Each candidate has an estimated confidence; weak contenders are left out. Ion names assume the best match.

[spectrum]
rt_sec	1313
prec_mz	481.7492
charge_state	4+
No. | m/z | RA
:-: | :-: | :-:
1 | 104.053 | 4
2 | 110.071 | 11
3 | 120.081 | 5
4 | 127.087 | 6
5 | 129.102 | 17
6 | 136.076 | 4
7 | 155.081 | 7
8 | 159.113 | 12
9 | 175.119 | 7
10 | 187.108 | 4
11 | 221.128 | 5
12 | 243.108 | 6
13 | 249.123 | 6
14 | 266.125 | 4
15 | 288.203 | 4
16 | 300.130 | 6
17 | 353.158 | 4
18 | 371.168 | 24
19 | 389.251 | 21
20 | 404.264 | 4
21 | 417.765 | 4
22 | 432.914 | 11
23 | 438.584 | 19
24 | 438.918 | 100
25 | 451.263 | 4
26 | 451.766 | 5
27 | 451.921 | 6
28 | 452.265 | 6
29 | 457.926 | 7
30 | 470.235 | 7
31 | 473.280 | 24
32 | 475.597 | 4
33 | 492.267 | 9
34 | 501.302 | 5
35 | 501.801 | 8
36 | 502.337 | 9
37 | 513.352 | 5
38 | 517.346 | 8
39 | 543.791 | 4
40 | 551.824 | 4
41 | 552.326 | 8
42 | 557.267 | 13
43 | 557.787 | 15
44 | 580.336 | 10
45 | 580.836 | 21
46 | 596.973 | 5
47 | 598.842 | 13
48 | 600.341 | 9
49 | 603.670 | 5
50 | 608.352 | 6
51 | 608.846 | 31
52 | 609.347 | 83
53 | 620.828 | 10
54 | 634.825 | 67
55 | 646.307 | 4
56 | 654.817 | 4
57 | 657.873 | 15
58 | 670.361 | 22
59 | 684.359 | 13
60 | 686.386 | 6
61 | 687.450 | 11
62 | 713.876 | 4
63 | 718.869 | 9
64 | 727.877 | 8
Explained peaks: {"y2 +HS": 243.108, "y3 +G": 300.130, "y4 +A": 371.168, "y5 +V": 470.235, "y6 +S": 557.267, "b8(2+)": 492.267, "b9(2+) +M": 557.787, "b11(2+) +PG": 634.825, "b12(2+) +V": 684.359, "b13(2+) +S": 727.877, "y4-H2O": 353.158, "b2-NH3(2+)": 127.087, "b4-H2O": 452.265, "b13-H2O(2+)": 718.869, "internal AGH": 266.125, "immonium M": 104.053, "immonium H": 110.071}
Interpretation: IRAELDREMPGVSVAGHS - fairly high
PTMs: none; Formula: C80H134N26O27S; Explained intensity: 26%; Backbone bonds with an ion: 8 of 17; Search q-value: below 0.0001; Protein: Sodium/hydrogen exchanger (Amuc_0711, B2UQ13); Position in protein: 564-581; Organism: Akkermansia muciniphila; Neutral mass: 1922.968 Da

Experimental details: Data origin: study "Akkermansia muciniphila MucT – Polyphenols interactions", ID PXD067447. The specimen is from Akkermansia muciniphila ATCC BAA-835. Conditions of this sample: strain: MucT (ATCC BAA-835); material: cells; medium: basal medium; treatment: vehicle control; time: 21 h. Cleavage enzyme: trypsin. Mass spectrometer: Orbitrap Exploris 480. Fragmentation method: HCD.